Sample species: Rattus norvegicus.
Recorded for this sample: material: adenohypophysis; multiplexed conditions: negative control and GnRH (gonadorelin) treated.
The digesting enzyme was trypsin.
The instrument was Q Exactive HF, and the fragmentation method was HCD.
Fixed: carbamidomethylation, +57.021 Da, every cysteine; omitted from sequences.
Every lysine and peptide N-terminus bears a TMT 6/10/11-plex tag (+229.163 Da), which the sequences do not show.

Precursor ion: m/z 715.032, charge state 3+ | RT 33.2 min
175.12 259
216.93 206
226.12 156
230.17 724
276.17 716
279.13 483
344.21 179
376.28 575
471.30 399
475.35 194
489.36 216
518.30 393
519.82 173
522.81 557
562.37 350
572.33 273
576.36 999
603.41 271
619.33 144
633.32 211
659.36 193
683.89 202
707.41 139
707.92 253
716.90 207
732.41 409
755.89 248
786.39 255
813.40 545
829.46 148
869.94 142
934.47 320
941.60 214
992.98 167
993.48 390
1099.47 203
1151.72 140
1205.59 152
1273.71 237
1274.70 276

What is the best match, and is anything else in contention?
NLDKDMYGDDLETR (confidence 0.99)

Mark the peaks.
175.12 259 y1
216.93 206 unassigned
226.12 156 unassigned
230.17 724 tag ion
276.17 716 y2
279.13 483 unassigned
344.21 179 b1
376.28 575 unassigned
471.30 399 unassigned
475.35 194 unassigned
489.36 216 unassigned
518.30 393 y4
519.82 173 unassigned
522.81 557 b5^2
562.37 350 unassigned
572.33 273 b3
576.36 999 unassigned
603.41 271 unassigned
619.33 144 unassigned
633.32 211 y5
659.36 193 unassigned
683.89 202 unassigned
707.41 139 unassigned
707.92 253 unassigned
716.90 207 unassigned
732.41 409 unassigned
755.89 248 b9^2
786.39 255 y11^2
813.40 545 b10^2
829.46 148 unassigned
869.94 142 b11^2
934.47 320 b12^2
941.60 214 unassigned
992.98 167 unassigned
993.48 390 unassigned
1099.47 203 y9
1151.72 140 unassigned
1205.59 152 unassigned
1273.71 237 unassigned
1274.70 276 unassigned

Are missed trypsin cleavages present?
1, namely after K4.